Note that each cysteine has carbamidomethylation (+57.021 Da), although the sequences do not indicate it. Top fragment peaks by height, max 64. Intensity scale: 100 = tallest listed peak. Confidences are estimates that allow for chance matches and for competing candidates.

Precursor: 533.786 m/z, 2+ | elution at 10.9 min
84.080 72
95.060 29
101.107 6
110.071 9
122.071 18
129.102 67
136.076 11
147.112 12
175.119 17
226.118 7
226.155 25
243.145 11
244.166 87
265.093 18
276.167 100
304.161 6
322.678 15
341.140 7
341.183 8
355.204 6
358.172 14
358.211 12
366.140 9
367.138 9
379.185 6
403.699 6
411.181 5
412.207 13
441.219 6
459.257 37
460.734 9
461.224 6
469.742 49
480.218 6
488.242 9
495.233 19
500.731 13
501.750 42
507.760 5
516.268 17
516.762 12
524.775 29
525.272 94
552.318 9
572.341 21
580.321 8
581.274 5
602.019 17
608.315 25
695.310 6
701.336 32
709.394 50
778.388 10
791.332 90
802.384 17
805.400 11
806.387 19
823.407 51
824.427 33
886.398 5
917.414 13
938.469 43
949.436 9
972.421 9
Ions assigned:
- y1 +K, 147.112
- y2 +P, 244.166
- y3 +N, 358.211
- y4 +T, 459.257
- y5 +I, 572.341
- y6 +H, 709.394
- y6 2+, 355.204
- y7 +D, 824.427
- y8 +N, 938.469
- y8 2+, 469.742
- b2 +KN, 243.145
- b3 +D, 358.172
- b4 +H, 495.233
- b5 +I, 608.315
- b7 +TN, 823.407
- b7 2+, 412.207
- b8 2+ +P, 460.734
- y1-H2O, 129.102
- y2-H2O, 226.155
- y3-NH3, 341.183
- y8-NH3 2+, 461.224
- b2-NH3, 226.118
- b7-H2O, 805.400
- b7-NH3, 806.387
- a1, 101.107
- a5, 580.321
- precursor-H2O 2+, 524.775
- precursor-NH3 2+, 525.272
- int NDH, 367.138
- int NDHI, 480.218
- K-NH3 immonium, 84.080
- H immonium, 110.071
Peptide matches:
1. KNDHITNPK [99%]
Calculated mass: 1065.5567 Da
Explained intensity: 60%
Cleavages seen: 8 of 8
Protein: NADH dehydrogenase [ubiquinone] 1 alpha subcomplex subunit 6 (KIW84_044824, A0A9D4XIP4)
Position in protein: 63-71
Order taken from the database: none

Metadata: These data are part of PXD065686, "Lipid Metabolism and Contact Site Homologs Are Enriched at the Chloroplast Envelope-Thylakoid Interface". Derived from Lathyrus oleraceus. Conditions of this sample: material: chloroplast membrane fraction; extract: sucrose gradient membrane fraction, in-gel tryptic digest. The protease here was trypsin. Note that the instrument was Orbitrap Eclipse.